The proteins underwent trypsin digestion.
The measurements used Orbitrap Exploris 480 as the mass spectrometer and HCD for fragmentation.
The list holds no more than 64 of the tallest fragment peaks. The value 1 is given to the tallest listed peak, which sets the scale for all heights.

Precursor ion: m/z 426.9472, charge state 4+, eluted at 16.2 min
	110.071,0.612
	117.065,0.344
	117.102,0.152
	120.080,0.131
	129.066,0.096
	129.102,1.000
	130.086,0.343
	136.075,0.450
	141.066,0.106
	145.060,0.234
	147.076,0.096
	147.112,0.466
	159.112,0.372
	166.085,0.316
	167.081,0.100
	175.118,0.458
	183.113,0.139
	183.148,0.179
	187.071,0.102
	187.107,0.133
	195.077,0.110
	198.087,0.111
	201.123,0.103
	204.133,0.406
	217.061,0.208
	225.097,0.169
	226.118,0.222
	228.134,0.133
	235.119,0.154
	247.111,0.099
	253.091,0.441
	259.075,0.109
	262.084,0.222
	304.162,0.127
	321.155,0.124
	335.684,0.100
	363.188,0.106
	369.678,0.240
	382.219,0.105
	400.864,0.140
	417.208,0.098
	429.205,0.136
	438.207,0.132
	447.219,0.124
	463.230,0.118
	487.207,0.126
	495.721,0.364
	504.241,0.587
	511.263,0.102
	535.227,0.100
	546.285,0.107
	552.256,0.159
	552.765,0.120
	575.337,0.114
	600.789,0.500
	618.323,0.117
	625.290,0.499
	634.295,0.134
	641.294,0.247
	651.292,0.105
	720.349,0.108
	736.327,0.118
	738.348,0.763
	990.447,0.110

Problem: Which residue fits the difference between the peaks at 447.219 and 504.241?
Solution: A gap of 57.022 fits glycine (G), residue mass 57.021.

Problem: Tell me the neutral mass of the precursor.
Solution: 1703.760 Da, obtained as 4 × (m/z − 1.00728).

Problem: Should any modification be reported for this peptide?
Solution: Yes. To report: oxidation on M4.

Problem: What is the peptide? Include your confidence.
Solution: GSVM[+15.9949]NPIDHPHGGGEGK
How sure: 99%
Could also be: nothing close

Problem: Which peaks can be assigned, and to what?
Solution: 110.071 is Imm-H; 117.065 is a2; 129.102 is y1-H2O; 130.086 is y1-NH3; 145.060 is b2; 147.112 is y1; 187.071 is int. GE; 187.107 is y2-NH3; 204.133 is y2; 225.097 is int. DH-CO; 226.118 is b3-H2O; 235.119 is int. HP; 247.111 is int. VM[+15.9949]; 253.091 is int. DH; 262.084 is int. M[+15.9949]N; 321.155 is y7++; 369.678 is y8++; 400.864 is y12+++; 429.205 is y5-H2O; 438.207 is y9++; 447.219 is y5; 463.230 is int. PIDH; 487.207 is y6-NH3; 495.721 is y10++; 504.241 is y6; 535.227 is int. PHGGGE; 552.256 is y11++; 600.789 is y12++; 641.294 is y7; 720.349 is y8-H2O; 738.348 is y8; 990.447 is y10

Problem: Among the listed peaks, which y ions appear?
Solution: y1, y2, y5, y6, y7, y8, y9, y10, y11 and y12.